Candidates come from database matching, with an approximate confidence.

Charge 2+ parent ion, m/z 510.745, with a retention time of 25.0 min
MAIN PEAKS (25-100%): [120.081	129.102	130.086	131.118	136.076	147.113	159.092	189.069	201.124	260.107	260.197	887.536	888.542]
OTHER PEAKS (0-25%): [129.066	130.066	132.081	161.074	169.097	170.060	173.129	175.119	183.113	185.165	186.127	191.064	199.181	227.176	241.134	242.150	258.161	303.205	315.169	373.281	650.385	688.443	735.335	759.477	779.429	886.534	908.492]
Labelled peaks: 147.113 (y1), 129.102 (y1-H2O), 130.086 (y1-NH3), 159.092 (imm. W), 258.161 (a2), 735.335 (y7), 303.205 (y3)
Best candidate: WVDMAN[Deamidated]GVK
ID confidence: 0.55

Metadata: The peptides result from digestion with trypsin. Instrument: Q Exactive HF (fragmentation by HCD).